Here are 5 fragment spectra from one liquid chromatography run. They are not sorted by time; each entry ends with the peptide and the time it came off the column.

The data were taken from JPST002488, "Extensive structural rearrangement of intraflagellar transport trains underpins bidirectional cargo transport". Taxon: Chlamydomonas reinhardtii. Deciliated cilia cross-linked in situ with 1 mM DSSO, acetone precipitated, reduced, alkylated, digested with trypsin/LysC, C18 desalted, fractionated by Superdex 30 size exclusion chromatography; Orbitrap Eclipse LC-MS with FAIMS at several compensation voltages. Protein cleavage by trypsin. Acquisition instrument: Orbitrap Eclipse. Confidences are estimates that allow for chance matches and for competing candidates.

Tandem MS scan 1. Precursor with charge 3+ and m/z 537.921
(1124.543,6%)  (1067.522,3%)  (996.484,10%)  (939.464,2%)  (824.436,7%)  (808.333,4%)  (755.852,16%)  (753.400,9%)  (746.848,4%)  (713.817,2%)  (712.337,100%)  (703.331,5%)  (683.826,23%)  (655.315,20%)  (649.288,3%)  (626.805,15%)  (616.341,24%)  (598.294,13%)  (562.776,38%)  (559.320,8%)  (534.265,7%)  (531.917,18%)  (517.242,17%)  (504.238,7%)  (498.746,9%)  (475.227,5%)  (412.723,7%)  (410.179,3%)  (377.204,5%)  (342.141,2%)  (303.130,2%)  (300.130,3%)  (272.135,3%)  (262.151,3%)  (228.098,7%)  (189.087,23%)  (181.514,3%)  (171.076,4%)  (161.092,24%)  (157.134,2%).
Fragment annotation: y2 (262.151), y5 (559.320), y6 (616.341), y7 (753.400), y7 2+ (377.204), y8 (824.436), y8 2+ (412.723), y9 (939.464), y10 (996.484), y10 2+ (498.746), y11 (1067.522), y11 2+ (534.265), y12 (1124.543), y12 2+ (562.776), y13 2+ (598.294), y14 2+ (626.805), y15 2+ (655.315), y16 2+ (683.826), y17 2+ (712.337), y17 3+ (475.227), y18 2+ (755.852), y18 3+ (504.238), b2 (189.087), b4 (303.130), y17-H2O 2+ (703.331), y18-H2O 2+ (746.848), b2-H2O (171.076), b3-H2O (228.098), b5-H2O (342.141), a2 (161.092), precursor-H2O 3+ (531.917)
Peptide: TSGGGGAGAGDAHGPSLSR
Assignment confidence: firm, 99%
tR = 20.0 min

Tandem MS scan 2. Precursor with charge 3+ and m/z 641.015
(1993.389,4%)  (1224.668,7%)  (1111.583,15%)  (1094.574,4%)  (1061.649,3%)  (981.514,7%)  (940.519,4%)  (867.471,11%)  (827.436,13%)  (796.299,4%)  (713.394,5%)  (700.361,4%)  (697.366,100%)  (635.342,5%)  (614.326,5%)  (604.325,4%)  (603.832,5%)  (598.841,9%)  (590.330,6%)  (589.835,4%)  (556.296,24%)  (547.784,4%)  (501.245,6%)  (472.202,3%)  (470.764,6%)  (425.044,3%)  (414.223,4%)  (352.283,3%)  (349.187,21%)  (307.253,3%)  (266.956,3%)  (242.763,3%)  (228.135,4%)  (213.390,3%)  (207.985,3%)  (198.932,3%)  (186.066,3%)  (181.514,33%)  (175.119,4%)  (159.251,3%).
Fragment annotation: y1 (175.119), y3 (501.245), y5 (697.366), y5 2+ (349.187), y7 (867.471), y8 (981.514), b5 (614.326), b6 (713.394), b7 (827.436), b7 2+ (414.223), b8 (940.519), b8 2+ (470.764), b10 (1111.583), b10 2+ (556.296), b11 (1224.668), b10-NH3 2+ (547.784), b11-H2O 2+ (603.832), b11-NH3 2+ (604.325), precursor-NH3 3+ (635.342), int. NL (228.135)
Peptide: TQRVEVNLNGIPVYYR
Assignment confidence: firm, 99%
tR = 53.9 min

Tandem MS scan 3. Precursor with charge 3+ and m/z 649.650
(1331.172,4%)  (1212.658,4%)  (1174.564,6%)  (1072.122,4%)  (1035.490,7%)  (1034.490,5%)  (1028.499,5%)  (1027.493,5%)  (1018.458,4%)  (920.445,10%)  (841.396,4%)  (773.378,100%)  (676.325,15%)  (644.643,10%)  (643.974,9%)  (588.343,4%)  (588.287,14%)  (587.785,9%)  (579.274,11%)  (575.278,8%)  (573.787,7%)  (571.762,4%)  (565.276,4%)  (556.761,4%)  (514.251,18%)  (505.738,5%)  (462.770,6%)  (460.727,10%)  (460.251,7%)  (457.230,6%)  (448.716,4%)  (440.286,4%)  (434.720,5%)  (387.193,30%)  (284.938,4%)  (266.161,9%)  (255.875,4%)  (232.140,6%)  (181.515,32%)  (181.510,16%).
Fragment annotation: y2 (232.140), y4 (460.251), y5 (575.278), y6 (676.325), y7 (773.378), y7 2+ (387.193), y8 (920.445), y8 2+ (460.727), y9 (1034.490), y15 2+ (841.396), b2 (266.161), b8 2+ (457.230), b9 (1027.493), b9 2+ (514.251), b10 (1174.564), b10 2+ (587.785), b8-NH3 2+ (448.716), b9-NH3 2+ (505.738), b10-NH3 2+ (579.274), precursor-NH3 3+ (643.974), b9 isotope (1028.499), y9 isotope (1035.490)
Peptide: HKPTYTNANFPTDVEGR
Assignment confidence: firm, 99%
tR = 31.8 min

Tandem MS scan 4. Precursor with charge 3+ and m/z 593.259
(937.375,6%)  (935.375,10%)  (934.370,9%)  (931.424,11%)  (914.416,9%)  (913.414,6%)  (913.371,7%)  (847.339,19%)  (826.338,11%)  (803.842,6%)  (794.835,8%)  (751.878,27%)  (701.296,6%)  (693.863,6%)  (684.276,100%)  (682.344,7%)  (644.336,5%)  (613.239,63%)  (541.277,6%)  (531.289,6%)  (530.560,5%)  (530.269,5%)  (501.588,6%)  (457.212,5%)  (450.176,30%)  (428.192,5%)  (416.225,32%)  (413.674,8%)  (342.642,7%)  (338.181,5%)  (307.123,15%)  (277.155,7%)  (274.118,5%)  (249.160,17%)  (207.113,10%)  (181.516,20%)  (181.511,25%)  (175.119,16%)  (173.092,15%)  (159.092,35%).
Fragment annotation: y1 (175.119), y3 (450.176), y4 (613.239), y4 2+ (307.123), y5 (684.276), y5 2+ (342.642), y6 (847.339), y7 (934.370), b2 (173.092), b9 (931.424), y12-H2O 2+ (701.296), b4-H2O (428.192), b5-H2O (541.277), b9-H2O (913.414), int. WS (274.118), imm. W (159.092), y7 isotope (935.375)
Peptide: ATWSLNGNSYAYC[Carbamidomethyl]DR
Assignment confidence: firm, 99%
tR = 51.2 min

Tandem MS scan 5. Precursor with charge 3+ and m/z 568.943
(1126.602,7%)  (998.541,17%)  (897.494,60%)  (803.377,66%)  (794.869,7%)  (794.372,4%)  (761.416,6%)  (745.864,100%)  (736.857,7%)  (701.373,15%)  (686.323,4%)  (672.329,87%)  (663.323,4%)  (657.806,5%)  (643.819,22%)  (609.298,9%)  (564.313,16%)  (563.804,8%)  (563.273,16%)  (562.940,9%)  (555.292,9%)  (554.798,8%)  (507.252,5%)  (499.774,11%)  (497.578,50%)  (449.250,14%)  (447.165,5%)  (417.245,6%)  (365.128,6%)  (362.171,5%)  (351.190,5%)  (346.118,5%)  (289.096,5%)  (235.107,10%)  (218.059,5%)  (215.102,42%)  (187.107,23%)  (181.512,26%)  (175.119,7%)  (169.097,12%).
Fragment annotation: y1 (175.119), y3 (417.245), y4 (564.313), y5 (701.373), y5 2+ (351.190), y7 (897.494), y7 2+ (449.250), y8 (998.541), y8 2+ (499.774), y9 (1126.602), y9 2+ (563.804), y10 2+ (643.819), y11 2+ (672.329), y12 2+ (745.864), y12 3+ (497.578), y13 2+ (803.377), b2 (215.102), b3 (362.171), y9-H2O 2+ (554.798), y9-NH3 2+ (555.292), y11-H2O 2+ (663.323), y12-H2O 2+ (736.857), y13-H2O 2+ (794.372), y13-NH3 2+ (794.869), a2 (187.107), precursor-H2O 3+ (562.940), precursor-NH3 3+ (563.273), int. GC[Carbamidomethyl] (218.059), int. C[Carbamidomethyl]Q (289.096), int. GC[Carbamidomethyl]Q (346.118), int. FGC[Carbamidomethyl] (365.128), int. GC[Carbamidomethyl]QT (447.165)
Peptide: VDFGC[Carbamidomethyl]QTPVHFLER
Assignment confidence: firm, 99%
tR = 55.2 min